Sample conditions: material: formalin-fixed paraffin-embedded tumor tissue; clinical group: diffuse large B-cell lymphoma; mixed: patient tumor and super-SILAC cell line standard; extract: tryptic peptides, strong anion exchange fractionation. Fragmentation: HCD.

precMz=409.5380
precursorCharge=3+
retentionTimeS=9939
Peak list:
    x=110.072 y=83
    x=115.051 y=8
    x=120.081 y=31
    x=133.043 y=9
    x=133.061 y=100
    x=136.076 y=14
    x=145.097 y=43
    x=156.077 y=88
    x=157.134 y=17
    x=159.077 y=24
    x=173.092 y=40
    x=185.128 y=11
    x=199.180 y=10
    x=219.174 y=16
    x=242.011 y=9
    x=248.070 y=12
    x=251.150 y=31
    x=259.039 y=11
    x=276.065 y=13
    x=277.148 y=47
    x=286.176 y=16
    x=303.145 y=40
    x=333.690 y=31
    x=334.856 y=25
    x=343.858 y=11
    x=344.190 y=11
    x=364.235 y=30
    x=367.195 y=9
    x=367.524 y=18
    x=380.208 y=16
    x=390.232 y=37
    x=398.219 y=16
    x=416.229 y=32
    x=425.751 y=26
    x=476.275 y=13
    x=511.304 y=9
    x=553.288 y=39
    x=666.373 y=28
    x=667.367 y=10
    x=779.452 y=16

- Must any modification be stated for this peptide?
  Yes, namely carbamidomethylation on C2.

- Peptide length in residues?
  Residues: 10.

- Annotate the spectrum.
  156.077 = y1 | 303.145 = y2 | 416.229 = y3 | 553.288 = y4 | 277.148 = y4²⁺ | 666.373 = y5 | 333.690 = y5²⁺ | 779.452 = y6 | 390.232 = y6²⁺ | 425.751 = y7²⁺ | 476.275 = y8²⁺ | 276.065 = b2 | 398.219 = y3-H2O | 248.070 = a2 | 145.097 = int. TA-CO | 157.134 = int. AL-CO | 173.092 = int. TA | 185.128 = int. AL | 251.150 = int. LH | 286.176 = int. TAL | 364.235 = int. LLH | 511.304 = int. LHLF | 110.072 = Imm-H | 120.081 = Imm-F | 133.043 = Imm-C(cam)

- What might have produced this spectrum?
  DC(cam)TALLHLFH (almost certain, 99%)